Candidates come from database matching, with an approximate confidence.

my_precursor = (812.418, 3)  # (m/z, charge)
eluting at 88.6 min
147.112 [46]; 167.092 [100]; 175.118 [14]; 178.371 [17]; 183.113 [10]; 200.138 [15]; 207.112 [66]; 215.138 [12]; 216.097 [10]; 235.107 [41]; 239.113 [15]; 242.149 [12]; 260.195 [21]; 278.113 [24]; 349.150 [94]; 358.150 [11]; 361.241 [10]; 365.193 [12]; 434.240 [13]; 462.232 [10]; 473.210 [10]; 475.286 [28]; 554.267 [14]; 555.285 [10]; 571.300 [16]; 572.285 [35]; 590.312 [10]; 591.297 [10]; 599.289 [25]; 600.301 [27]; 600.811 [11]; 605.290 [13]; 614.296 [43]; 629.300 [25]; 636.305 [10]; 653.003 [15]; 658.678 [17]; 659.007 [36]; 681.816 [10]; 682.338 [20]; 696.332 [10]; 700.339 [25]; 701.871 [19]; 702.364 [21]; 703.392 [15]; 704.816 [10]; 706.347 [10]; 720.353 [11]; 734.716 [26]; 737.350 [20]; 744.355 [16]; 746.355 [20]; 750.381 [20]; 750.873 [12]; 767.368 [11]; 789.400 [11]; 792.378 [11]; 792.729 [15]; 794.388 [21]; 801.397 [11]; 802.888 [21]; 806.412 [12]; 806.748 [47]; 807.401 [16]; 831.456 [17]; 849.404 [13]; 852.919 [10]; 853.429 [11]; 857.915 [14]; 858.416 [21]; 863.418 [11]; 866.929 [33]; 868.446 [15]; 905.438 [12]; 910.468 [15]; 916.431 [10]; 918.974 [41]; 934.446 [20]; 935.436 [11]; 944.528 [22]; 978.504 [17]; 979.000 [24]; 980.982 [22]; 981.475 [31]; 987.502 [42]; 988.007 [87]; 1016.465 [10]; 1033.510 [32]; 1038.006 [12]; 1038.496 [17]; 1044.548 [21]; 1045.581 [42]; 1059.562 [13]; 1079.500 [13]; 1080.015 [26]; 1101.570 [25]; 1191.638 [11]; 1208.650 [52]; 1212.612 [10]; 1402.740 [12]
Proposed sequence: AYNIHTYAVH(cam)YTLQLDNTIK (very likely)
Calculated monoisotopic mass: 2434.2281 Da | Bond coverage: 18 of 19 | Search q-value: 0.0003 | Precursor neutral mass: 2434.232 Da | Residues the ladder does not order: A1-Y2
Assigned peaks:
147.112  y1
207.112  a2
215.138  int TL
216.097  int NT
235.107  b2
239.113  int HT
242.149  int LQ
260.195  y2
278.113  int YN
349.150  b3
358.150  int H(cam)Y
361.241  y3
365.193  int NIH
434.240  a4
462.232  b4
473.210  int HTYA
475.286  y4
571.300  a5
572.285  int H(cam)YTL
590.312  y5
599.289  b5
605.290  b10-H2O 2+
614.296  b10 2+
682.338  b6-H2O
700.339  b6
701.871  y11 2+
703.392  y6
737.350  b12-H2O 2+
746.355  b12 2+
794.388  b13-NH3 2+
802.888  b13 2+
806.412  prec-H2O 3+
806.748  prec-NH3 3+
831.456  y7
857.915  b14-H2O 2+
858.416  b14-NH3 2+
863.418  b7
866.929  b14 2+
868.446  y14 2+
910.468  y15-NH3 2+
916.431  b8-H2O
918.974  y15 2+
934.446  b8
944.528  y8
978.504  y16-H2O 2+
979.000  y16-NH3 2+
980.982  b16 2+
981.475  b16 2+ 13C
987.502  y16 2+
988.007  y16 2+ 13C
1016.465  b9-NH3
1033.510  b9
1038.006  b17 2+
1045.581  y9
1079.500  b18-H2O 2+
1080.015  b18-NH3 2+
1191.638  y10-NH3
1208.650  y10
1402.740  y11

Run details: Origin (species): Arabidopsis thaliana. The digest was prepared with trypsin.